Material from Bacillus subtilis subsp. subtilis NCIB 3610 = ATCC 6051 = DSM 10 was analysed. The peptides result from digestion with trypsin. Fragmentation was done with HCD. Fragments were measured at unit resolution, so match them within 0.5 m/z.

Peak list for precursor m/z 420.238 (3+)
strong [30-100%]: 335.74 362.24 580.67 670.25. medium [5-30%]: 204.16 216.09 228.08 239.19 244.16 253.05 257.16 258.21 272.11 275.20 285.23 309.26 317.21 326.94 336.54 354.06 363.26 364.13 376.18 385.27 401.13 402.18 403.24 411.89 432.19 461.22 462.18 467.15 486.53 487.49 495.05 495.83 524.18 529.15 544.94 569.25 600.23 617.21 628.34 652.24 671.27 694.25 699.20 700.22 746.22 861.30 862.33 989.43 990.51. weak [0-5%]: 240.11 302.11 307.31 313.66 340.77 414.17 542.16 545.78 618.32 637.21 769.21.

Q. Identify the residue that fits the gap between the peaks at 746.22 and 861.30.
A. The interval measures 115.08 and matches aspartate (D), residue mass 115.03.

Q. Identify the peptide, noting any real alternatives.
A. VAVKDEGVVSQK
Probability correct: 99%

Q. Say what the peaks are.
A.
| m/z | ion |
|---|---|
| 275.20 | y2+ |
| 362.24 | y3+ |
| 461.22 | y4+ |
| 617.21 | y6+ |
| 309.26 | y6++ |
| 746.22 | y7+ |
| 861.30 | y8+ |
| 989.43 | y9+ |
| 544.94 | y10++ |
| 580.67 | y11++ |
| 699.20 | b7+ |
| 542.16 | y5-H2O+ |
| 495.05 | y9++ or b5-H2O+ |
| 363.26 | y3+ M+1 |

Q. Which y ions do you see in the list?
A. y2, y3, y4, y6, y7, y8, y9, y10 and y11.

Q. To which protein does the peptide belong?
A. Penicillin-binding protein 1A/1B (ponA, P39793), residues 276 to 287.

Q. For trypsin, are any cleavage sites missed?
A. It contains 1, located after K4.

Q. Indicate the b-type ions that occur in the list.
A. b7.